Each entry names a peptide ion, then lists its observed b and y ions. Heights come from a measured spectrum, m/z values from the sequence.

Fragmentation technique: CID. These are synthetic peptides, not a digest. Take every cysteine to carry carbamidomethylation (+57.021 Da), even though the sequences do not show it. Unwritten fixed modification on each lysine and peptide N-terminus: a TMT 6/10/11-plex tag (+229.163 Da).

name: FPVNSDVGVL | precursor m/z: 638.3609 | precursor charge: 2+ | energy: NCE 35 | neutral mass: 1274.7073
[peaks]
377.239 <200> b1 / 573.360 <9999> b3 / 889.462 <100> b6 / 988.530 <300> b7 / 1045.552 <700> b8

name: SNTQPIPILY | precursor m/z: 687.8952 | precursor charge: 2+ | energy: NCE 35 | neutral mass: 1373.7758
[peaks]
295.165 <1000> y2 / 505.302 <6899> y4 / 532.293 <200> b3 / 660.351 <2099> b4 / 715.439 <1300> y6
870.488 <9999> b6 / 1080.625 <2099> b8

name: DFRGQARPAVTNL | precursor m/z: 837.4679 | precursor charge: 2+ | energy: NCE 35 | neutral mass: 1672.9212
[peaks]
345.197 <200> b1 / 530.796 <100> b7++ / 591.839 <200> y11++ / 614.351 <300> y6 / 648.367 <300> b3
665.373 <9999> y12++ / 705.388 <100> b4 / 714.899 <100> b11++ / 770.452 <100> y7 / 771.921 <1300> b12++
1026.569 <400> y10 / 1060.585 <200> b7 / 1329.739 <200> y12

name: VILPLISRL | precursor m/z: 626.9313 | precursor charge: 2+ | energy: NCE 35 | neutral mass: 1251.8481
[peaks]
244.663 <100> y4++ / 288.203 <100> y2 / 301.205 <2400> y5++ / 329.239 <5097> b1 / 375.235 <500> y3
442.323 <5097> b2 / 488.319 <200> y4 / 555.407 <8500> b3 / 561.384 <8300> b8++ / 601.403 <200> y5
652.460 <300> b4 / 698.456 <8197> y6 / 765.544 <5297> b5 / 811.540 <5400> y7 / 878.628 <3100> b6
924.624 <9999> y8 / 965.660 <1100> b7

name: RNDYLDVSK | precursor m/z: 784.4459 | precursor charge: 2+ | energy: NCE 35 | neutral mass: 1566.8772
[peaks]
376.276 <1100> y1 / 386.271 <700> b1 / 463.308 <1200> y2 / 500.314 <400> b2 / 503.761 <300> b6++
562.376 <9999> y3 / 615.341 <6201> b3 / 677.403 <1000> y4 / 790.487 <400> y5 / 891.489 <500> b5
953.551 <5600> y6 / 1006.516 <9301> b6 / 1068.578 <400> y7 / 1105.584 <600> b7 / 1182.620 <800> y8
1192.616 <400> b8

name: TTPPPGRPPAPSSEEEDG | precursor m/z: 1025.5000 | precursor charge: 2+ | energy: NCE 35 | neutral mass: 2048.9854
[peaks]
331.218 <600> b1 / 432.266 <1500> b2 / 601.348 <100> b10++ / 712.818 <200> y14++ / 736.907 <200> b13++
761.344 <400> y15++ / 780.445 <100> b6 / 801.428 <500> b14++ / 809.871 <1500> y16++ / 849.311 <800> y8
860.395 <200> y17++ / 865.949 <900> b15++ / 920.348 <200> y9 / 930.470 <1300> b16++ / 936.546 <1200> b7
987.984 <9999> b17++ / 1114.453 <1899> y11 / 1201.689 <500> b10 / 1270.555 <100> y12 / 1424.629 <900> y14
1521.682 <800> y15 / 1601.849 <300> b14 / 1618.734 <4699> y16 / 1719.782 <800> y17

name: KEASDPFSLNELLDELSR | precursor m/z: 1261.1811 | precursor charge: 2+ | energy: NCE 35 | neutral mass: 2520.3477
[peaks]
504.278 <800> y4 / 587.428 <800> b1 / 619.305 <100> y5 / 716.471 <600> b2 / 717.406 <100> b9++
732.389 <200> y6 / 774.427 <100> b10++ / 787.508 <400> b3 / 838.948 <400> b11++ / 845.473 <500> y7
874.540 <200> b4 / 967.971 <100> y17++ / 974.515 <100> y8 / 989.567 <9999> b5 / 1009.546 <100> b14++
1074.067 <300> b15++ / 1088.558 <300> y9 / 1130.609 <100> b16++ / 1174.125 <200> b17++ / 1201.642 <200> y10
1233.688 <200> b7 / 1288.674 <300> y11 / 1433.804 <200> b9 / 1532.796 <8700> y13 / 1647.822 <200> y14
1676.890 <100> b11 / 1734.854 <200> y15 / 1805.892 <200> y16 / 1934.934 <200> y17